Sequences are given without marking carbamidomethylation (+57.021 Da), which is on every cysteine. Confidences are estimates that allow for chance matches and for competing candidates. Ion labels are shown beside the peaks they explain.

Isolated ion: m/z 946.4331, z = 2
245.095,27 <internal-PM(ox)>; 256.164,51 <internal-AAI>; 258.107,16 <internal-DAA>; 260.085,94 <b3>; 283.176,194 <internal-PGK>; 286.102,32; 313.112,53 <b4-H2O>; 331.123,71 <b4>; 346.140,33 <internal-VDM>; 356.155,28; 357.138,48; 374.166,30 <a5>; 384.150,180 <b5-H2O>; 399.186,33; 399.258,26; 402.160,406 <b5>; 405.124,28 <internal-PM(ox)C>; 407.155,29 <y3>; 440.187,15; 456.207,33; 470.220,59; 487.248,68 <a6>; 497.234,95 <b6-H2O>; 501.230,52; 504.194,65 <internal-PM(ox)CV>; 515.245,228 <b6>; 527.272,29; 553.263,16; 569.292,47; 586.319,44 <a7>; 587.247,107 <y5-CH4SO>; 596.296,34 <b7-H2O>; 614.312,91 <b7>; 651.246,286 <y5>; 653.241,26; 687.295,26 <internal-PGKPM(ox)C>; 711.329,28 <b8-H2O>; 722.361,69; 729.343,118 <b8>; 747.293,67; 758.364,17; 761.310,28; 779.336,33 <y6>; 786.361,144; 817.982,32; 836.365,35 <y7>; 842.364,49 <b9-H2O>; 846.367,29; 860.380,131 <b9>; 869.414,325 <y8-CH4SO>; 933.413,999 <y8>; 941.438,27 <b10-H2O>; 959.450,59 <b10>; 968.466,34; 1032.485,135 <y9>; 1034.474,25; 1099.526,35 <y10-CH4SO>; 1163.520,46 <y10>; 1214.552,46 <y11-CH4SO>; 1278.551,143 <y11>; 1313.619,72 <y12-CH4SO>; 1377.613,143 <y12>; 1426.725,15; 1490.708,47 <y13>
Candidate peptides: {"SGDAAIVDMVPGKPM(ox)CVE": 0.99}
Modified residues: oxidation on M15

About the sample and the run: The sample comes from Homo sapiens. Experimental condition: strain: K562; treatment: none (nuclear proteome); extract: nuclear extract, FASP digest; method: label-free, UPS2 spike-in. The data were collected using HCD fragmentation.